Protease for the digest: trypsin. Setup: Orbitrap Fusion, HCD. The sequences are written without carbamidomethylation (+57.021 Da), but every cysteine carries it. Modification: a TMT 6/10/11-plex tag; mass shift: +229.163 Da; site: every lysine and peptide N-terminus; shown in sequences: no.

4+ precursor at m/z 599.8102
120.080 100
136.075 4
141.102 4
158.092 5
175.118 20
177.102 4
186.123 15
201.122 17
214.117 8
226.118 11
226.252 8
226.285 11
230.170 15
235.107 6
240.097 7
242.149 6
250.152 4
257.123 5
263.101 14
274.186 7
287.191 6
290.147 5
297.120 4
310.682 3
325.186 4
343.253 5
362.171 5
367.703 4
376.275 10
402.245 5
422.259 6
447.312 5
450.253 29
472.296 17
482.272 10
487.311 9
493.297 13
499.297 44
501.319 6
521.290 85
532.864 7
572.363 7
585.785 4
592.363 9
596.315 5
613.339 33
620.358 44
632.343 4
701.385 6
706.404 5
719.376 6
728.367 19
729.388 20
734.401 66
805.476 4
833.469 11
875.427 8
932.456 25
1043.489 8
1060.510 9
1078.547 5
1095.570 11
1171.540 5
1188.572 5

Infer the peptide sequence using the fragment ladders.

Precursor m/z = 599.8102, charge = 4+, neutral mass = 2395.212 Da.

Beginning at water plus a proton (19.018), read the y ions from the C-terminus:
y1 175.118: +156.100 = R
y2 274.186: +99.068 = V
y3 402.245: +128.059 = Q
y4 499.297: +97.052 = P
y5 613.339: +114.042 = N
y6 728.367: +115.028 = D
y7 875.427: +147.060 = F
y8 932.456: +57.029 = G
y9 1060.510: +128.054 = Q
y10 1188.572: +128.062 = Q
End of the y ladder to MH+: 1207.65 = a gap that this step does not resolve

The b series is read from the N-terminus and starts from a proton (1.007):
b1 287.191: +286.184 = G with the terminal +229.16
b2 450.253: +163.062 = Y
b3 521.290: +71.037 = A
b4 620.358: +99.068 = V
b5 734.401: +114.043 = N
b6 833.469: +99.068 = V
b8 1095.570: +262.101 = tentatively D + F, order unknown

From b 1095.570, y 1188.572 and the neutral mass: 113.08 = L/I

Combined: GYAVNV<262.101>LQQGFDNPQVR. These steps give only the mass of each gap. Any L could be I.

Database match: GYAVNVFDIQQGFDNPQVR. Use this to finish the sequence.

FD weighs 262.095, for the gap of 262.101.
The whole peptide comes to 2395.212 Da, against 2395.212 measured.

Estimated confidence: 0.99
Peak labels:
Imm-F 120.080
Imm-Y 136.075
y1-17 158.092
y1 175.118
internal VN-28 186.123
internal VN 214.117
internal PQ 226.118
intact tag 230.170
internal YA 235.107
internal IQ 242.149
y4^2+ 250.152
internal QQ 257.123
internal FD 263.101
y2 274.186
b1 287.191
internal PQV 325.186
internal VFD 362.171
y3 402.245
a2 422.259
b2 450.253
y4-17 482.272
a3 493.297
y4 499.297
b3 521.290
y10-18^2+ 585.785
a4 592.363
y5-17 596.315
y5 613.339
b4 620.358
a5 706.404
y6 728.367
b5 734.401
a6 805.476
b6 833.469
y7 875.427
y8 932.456
y9-17 1043.489
y9 1060.510
b8-17 1078.547
b8 1095.570
y10-17 1171.540
y10 1188.572